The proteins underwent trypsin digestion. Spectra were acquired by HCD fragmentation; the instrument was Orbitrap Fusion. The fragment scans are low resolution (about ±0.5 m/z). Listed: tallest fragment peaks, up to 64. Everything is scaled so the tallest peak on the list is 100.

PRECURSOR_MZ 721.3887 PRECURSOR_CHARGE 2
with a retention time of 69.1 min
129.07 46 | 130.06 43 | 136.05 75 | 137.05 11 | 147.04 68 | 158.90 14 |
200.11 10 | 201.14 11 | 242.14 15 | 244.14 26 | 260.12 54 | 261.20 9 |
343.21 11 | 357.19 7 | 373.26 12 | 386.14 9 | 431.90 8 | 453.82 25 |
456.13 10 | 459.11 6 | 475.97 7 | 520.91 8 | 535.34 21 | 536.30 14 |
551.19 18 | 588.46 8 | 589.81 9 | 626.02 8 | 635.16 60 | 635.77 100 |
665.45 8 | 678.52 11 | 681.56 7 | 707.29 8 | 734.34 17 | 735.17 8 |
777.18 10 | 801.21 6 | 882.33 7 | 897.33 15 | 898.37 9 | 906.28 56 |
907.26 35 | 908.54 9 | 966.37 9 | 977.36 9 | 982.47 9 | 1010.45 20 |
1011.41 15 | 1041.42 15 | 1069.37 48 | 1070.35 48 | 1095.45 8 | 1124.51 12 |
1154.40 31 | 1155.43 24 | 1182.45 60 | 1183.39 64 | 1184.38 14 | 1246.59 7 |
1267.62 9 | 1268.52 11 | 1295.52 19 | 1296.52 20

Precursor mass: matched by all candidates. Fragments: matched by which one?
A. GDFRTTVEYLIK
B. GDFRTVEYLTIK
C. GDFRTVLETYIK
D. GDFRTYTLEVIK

GDFRTTVEYLIK, candidate A. Looking at matched b and y ions, we get 16 for A, 7 for B, 7 for C and 7 for D.

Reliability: very high, 99%
Fragment assignments: y1 147.04, y2 260.12, y3 373.26, y5 665.45, y8 966.37, y10++ 635.77, b4 475.97, b7 777.18, b8 906.28, b8++ 453.82, b9 1069.37, b9++ 535.34, b10 1182.45, b11 1295.52, y1-H2O 129.07, y2-H2O 242.14, b4-NH3 459.11, a9 1041.42, Imm-Y 136.05, b8 M+1 907.26